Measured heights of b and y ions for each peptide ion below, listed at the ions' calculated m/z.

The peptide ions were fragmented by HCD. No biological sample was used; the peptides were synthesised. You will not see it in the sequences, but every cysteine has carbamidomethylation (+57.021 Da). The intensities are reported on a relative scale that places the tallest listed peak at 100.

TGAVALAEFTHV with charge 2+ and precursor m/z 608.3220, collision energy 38
159.076	72	b2
230.114	100	b3
255.145	69	y2
329.182	11	b4
356.193	25	y3
400.219	6	b5
503.261	10	y4
632.304	6	y5
703.341	13	y6
816.425	8	y7
887.462	12	y8
986.531	2	y9

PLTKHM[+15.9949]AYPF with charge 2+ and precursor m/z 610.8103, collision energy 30
166.086	7	y1
211.144	6	b2
263.139	100	y2
312.192	2	b3
398.213	6	b7++
426.202	5	y3
440.287	2	b4
479.744	18	b8++
528.271	8	b9++
724.381	2	b6
781.334	2	y6
795.418	4	b7
958.482	33	b8
1010.476	3	y8

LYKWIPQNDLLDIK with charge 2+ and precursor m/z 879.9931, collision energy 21
260.197	18	y2
405.250	9	b3
591.329	18	b4
704.413	73	b5
741.919	27	y12++
1055.573	100	y9
1168.657	18	y10
1354.737	9	y11

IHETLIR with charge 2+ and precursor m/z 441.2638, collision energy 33
175.119	17	y1
251.150	29	b2
288.203	3	y2
380.193	5	b3
384.722	97	y6++
401.287	4	y3
481.241	4	b4
502.335	40	y4
594.325	3	b5
631.377	100	y5
768.436	12	y6

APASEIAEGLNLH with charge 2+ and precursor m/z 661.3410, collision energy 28
156.077	61	y1
169.097	38	b2
240.134	14	b3
269.161	13	y2
327.166	8	b4
383.204	12	y3
456.209	19	b5
496.288	4	y4
498.261	11	y9++
541.777	100	y10++
553.309	26	y5
569.293	12	b6
625.822	31	y12++
640.330	8	b7
682.352	18	y6
753.389	42	y7
769.373	6	b8
866.473	29	y8
995.516	10	y9
1053.521	4	b11
1082.548	84	y10
1153.585	21	y11

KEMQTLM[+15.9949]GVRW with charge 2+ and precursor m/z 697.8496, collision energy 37
205.097	20	y1
258.145	52	b2
361.198	52	y2
389.185	40	b3
517.288	84	y4
595.805	12	b10++
618.292	12	b5
664.324	44	y5
731.376	12	b6
777.408	52	y6
878.455	92	y7
1006.514	56	y8
1137.554	100	y9
1266.597	56	y10

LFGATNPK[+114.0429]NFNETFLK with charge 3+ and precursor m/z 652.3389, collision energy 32
147.113	44	y1
260.197	29	y2
261.160	36	b2
318.181	20	b3
407.265	14	y3
472.253	5	b8++
508.313	17	y4
637.356	15	y5
676.354	100	y10++
733.375	12	y11++
751.398	23	y6
783.899	7	y12++
819.418	12	y13++
847.928	12	y14++
848.410	14	b14++
898.467	20	y7
921.463	12	y15++
1012.510	28	y8
1351.700	28	y10